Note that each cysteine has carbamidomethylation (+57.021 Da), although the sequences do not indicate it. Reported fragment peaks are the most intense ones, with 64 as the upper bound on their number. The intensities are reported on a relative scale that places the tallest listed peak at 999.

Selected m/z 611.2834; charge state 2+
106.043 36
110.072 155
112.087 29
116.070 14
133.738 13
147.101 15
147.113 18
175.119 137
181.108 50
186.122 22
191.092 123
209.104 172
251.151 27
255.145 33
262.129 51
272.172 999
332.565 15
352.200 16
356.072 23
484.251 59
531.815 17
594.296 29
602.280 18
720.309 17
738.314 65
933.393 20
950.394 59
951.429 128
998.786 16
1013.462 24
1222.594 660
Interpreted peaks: y1 at 175.12 | y2 at 272.17 | y4 at 484.25 | y10 at 1013.46 | b2 at 209.10 | b8 at 738.31 | b10 at 950.39 | y2-NH3 at 255.15 | b2-H2O at 191.09 | b3-H2O at 262.13 | b8-H2O at 720.31 | a2 at 181.11 | prec-H2O²⁺ at 602.28 | H immonium at 110.07 | R-NH3 immonium at 112.09
ID: HAAGQGTDPDPR (prob. 90%)
Molecular formula: C49H76N18O19
Calculated mass: 1220.5534 Da
Precursor mass error: -1.0 ppm
Matched intensity: 65%
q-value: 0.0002
Protein: Mycothiol-dependent maleylpyruvate isomerase metal-binding domain-containing protein (SRIMR7_28865, A0ABY3Z8P4)
Position in protein: 167-178
Order taken from the database: H1-A2, A3-D8, P9-D10

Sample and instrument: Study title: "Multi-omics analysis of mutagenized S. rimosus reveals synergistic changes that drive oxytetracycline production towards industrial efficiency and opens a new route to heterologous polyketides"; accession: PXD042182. The sample under study is from Streptomyces rimosus subsp. rimosus. Conditions of this sample: material: cells. The proteins were cleaved with trypsin. MS instrument: Q Exactive HF. Processing: isotope clusters collapsed and converted to charge 1; other peaks left as measured.